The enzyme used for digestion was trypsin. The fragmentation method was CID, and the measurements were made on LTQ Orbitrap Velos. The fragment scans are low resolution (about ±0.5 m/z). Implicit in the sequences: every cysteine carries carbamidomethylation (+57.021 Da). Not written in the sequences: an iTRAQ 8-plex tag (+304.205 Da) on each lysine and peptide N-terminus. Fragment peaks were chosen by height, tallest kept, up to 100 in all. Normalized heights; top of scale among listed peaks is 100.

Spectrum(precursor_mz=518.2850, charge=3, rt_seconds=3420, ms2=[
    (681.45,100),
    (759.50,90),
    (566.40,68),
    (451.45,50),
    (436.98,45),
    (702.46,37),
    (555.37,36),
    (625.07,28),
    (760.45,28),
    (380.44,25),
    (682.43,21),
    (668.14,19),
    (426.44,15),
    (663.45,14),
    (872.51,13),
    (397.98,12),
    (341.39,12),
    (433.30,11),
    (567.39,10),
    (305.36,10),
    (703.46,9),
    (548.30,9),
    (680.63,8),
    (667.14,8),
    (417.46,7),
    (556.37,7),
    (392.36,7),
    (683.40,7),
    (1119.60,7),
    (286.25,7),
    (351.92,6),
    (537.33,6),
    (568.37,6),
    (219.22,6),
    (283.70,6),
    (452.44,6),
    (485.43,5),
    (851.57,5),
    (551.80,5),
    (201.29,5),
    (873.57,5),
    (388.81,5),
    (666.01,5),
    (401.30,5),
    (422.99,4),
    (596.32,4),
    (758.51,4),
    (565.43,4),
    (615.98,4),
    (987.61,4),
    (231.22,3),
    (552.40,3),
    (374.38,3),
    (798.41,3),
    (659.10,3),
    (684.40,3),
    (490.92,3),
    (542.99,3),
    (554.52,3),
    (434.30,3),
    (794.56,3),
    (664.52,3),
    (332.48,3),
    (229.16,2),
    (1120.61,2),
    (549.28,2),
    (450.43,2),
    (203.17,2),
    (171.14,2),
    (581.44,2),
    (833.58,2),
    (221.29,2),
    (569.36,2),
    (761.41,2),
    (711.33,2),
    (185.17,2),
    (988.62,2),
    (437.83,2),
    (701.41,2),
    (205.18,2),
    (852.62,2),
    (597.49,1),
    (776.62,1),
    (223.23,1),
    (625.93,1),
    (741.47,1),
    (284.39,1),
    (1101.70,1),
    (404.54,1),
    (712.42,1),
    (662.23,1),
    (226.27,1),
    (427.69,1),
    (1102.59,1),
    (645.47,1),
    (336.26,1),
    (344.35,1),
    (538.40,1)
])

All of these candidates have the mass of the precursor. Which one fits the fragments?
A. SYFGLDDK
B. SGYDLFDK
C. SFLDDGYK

Best fit: A

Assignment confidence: very strong, 99%
Labelled peaks:
283.70  y2++
341.39  y3++
380.44  b4++
392.36  b1
397.98  y4++
426.44  y5++
433.30  y1-H2O
434.30  y1-H2O M+1
436.98  b5++
451.45  y1
452.44  y1 M+1
537.33  b2-H2O
538.40  b2-H2O M+1
551.80  b7++
555.37  b2
556.37  b2 M+1
566.40  y2
567.39  y2 M+1
581.44  y7++
663.45  y3-H2O
664.52  y3-H2O M+1
681.45  y3
682.43  y3 M+1
702.46  b3
703.46  b3 M+1
759.50  b4
760.45  b4 M+1
794.56  y4
833.58  y5-H2O
851.57  y5
852.62  y5 M+1
872.51  b5
873.57  b5 M+1
987.61  b6
988.62  b6 M+1